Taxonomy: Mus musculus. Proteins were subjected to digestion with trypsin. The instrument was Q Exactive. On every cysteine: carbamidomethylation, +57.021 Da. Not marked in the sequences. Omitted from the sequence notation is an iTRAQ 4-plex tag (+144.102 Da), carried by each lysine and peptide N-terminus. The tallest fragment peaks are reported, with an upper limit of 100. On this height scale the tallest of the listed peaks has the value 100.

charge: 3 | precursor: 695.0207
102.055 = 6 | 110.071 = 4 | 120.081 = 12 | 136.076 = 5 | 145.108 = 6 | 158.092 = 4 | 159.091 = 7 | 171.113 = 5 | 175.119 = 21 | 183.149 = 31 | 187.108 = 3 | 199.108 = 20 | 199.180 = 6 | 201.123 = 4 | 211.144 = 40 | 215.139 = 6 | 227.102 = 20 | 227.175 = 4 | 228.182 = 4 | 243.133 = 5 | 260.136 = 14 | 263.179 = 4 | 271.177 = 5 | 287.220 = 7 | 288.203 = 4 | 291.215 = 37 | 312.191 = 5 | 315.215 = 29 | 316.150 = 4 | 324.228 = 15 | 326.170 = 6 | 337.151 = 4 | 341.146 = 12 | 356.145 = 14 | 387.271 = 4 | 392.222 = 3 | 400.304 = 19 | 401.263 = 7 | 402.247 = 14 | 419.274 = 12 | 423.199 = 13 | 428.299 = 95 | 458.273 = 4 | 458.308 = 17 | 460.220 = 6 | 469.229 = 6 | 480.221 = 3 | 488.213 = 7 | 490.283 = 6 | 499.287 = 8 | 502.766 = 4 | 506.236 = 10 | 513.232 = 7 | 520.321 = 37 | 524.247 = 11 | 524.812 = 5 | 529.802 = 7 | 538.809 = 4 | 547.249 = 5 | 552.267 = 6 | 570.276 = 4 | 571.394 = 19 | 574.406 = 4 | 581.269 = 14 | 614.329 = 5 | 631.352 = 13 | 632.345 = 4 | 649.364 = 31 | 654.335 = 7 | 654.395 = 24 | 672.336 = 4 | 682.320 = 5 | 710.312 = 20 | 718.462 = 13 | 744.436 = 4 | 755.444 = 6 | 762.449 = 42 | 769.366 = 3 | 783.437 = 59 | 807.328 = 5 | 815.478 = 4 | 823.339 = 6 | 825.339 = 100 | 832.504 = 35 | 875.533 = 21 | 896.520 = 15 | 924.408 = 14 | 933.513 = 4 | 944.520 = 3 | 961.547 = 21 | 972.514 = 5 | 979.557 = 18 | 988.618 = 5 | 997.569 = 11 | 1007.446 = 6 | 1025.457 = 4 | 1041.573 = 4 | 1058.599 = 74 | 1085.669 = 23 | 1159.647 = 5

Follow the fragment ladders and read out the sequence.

The precursor m/z of 695.0207 at charge 3+ translates to a neutral mass of 2082.040 Da.

y-ion ladder, read starting at the C-terminus, from H2O plus a proton (19.018):
y1 175.119: +156.101 = R
y2 288.203: +113.084 = L/I
y3 387.271: +99.068 = V
y4 458.308: +71.037 = A
y5 571.394: +113.086 = L/I
y6 718.462: +147.068 = F
y7 832.504: +114.042 = N
y8 961.547: +129.043 = E
y9 1058.599: +97.052 = P
y10 1159.647: +101.048 = T
The last y ion falls 923.40 short of MH+, which corresponds to a stretch of undetermined residues

b ladder, starting at 1.007 for a proton, read from the N-terminus:
b1 260.136: +259.129 = D with the terminal +144.10
b2 423.199: +163.063 = Y
b3 524.247: +101.048 = T
b4 581.269: +57.022 = G
b5 710.312: +129.043 = E
b6 825.339: +115.027 = D
b7 924.408: +99.069 = V
b8 1025.457: +101.049 = T

DYTGEDVTPENFLAVLR matches; calculated mass 2082.039 Da. Caveat: nothing in these steps tells L from I.

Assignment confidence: 99%
Fragment assignments: b6 at 825.339; y9 at 1058.599; y7 at 832.504; y1 at 175.119; y8 at 961.547; b5 at 710.312; y5 at 571.394; y4 at 458.308; b7 at 924.408; b1 at 260.136; b4 at 581.269; b2 at 423.199; y6 at 718.462; internal PEN at 341.146; imm. F at 120.081; b3 at 524.247; b3-H2O at 506.236; y9++ at 529.802; internal PENF at 488.213; imm. E at 102.055; b8-H2O at 1007.446; whole tag at 145.108; imm. Y at 136.076; a5 at 682.320; y10 at 1159.647; y2-NH3 at 271.177; b6-H2O at 807.328; y3 at 387.271; y1-NH3 at 158.092; internal DVT at 316.150; y2 at 288.203; internal PENFLA at 672.336; y7-NH3 at 815.478; y9-NH3 at 1041.573; b8 at 1025.457; y8-NH3 at 944.520